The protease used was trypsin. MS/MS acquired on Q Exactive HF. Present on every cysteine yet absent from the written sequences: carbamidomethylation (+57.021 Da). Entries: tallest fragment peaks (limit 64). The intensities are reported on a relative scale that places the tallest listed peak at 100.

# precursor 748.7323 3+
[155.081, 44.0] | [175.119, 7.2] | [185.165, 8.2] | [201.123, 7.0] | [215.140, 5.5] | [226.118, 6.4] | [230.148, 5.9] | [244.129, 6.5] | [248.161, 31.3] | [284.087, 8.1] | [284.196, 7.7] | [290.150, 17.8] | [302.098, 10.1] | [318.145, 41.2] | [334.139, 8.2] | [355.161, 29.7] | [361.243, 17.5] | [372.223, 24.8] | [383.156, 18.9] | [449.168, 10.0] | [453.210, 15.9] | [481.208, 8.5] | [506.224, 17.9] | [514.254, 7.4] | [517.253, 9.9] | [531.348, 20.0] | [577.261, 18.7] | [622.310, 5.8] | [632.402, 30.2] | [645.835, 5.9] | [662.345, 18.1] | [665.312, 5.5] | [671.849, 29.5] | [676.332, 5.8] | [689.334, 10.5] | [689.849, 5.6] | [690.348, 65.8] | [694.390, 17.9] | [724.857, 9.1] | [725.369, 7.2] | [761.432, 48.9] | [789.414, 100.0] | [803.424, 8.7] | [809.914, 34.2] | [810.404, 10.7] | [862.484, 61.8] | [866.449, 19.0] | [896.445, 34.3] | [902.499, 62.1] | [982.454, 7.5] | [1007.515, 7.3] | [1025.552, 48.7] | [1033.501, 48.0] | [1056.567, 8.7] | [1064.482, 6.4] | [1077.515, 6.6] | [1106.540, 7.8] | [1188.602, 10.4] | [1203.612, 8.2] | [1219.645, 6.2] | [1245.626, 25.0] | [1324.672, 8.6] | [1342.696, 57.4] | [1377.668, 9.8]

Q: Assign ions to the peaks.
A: 155.081 -> internal PG | 215.140 -> internal IT | 226.118 -> b2-H2O | 230.148 -> y2-H2O | 244.129 -> b2 | 248.161 -> y2 | 284.196 -> internal AIV | 318.145 -> internal PGY | 334.139 -> internal FDA | 361.243 -> y3 | 372.223 -> y7-H2O²⁺ | 449.168 -> internal DFDA | 481.208 -> internal PGYY | 506.224 -> b4 | 531.348 -> y5 | 577.261 -> b5 | 632.402 -> y6 | 671.849 -> y12²⁺ | 690.348 -> b6 | 761.432 -> y7 | 789.414 -> b7 | 862.484 -> y8 | 902.499 -> b8 | 1025.552 -> y9 | 1056.567 -> b10 | 1188.602 -> y10 | 1219.645 -> b11 | 1245.626 -> y11 | 1324.672 -> y12-H2O | 1342.696 -> y12

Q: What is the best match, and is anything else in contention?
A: KDFDAIVIPGYYTETGLITK (0.99)

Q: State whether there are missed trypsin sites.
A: Cleavage did not occur after K1; the total is 1.

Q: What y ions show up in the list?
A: y2, y3, y5, y6, y7, y8, y9, y10, y11 and y12.